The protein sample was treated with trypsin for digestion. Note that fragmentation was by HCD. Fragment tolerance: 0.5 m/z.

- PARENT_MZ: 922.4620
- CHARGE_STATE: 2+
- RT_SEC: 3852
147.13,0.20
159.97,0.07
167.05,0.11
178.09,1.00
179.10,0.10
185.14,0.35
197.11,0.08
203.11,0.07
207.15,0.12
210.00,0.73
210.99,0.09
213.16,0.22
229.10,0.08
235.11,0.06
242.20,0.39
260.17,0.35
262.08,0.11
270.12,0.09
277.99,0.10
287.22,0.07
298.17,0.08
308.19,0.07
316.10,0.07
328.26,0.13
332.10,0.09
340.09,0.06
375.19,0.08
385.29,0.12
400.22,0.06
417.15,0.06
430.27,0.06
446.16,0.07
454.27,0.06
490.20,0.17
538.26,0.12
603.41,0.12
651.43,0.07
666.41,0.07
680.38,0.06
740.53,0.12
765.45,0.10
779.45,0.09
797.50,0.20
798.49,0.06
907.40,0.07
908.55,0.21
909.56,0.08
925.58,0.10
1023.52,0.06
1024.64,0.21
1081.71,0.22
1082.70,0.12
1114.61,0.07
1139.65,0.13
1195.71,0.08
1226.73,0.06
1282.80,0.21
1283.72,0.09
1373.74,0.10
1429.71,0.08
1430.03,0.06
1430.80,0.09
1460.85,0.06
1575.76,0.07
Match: VLDSFSNGVQH(cam)LDDLK
Probability correct: 75%
Precursor neutral mass: 1842.909 Da
Fragment assignments: 147.13 is y1; 260.17 is y2; 375.19 is y3; 490.20 is y4; 603.41 is y5; 797.50 is y6; 925.58 is y7; 1024.64 is y8; 1081.71 is y9; 1195.71 is y10; 1282.80 is y11; 1429.71 is y12; 213.16 is b2; 328.26 is b3; 242.20 is y2-H2O; 779.45 is y6-H2O; 907.40 is y7-H2O; 908.55 is y7-NH3; 185.14 is a2; 798.49 is y6 iso1; 909.56 is y7-NH3 iso1; 1082.70 is y9 iso1; 1283.72 is y11 iso1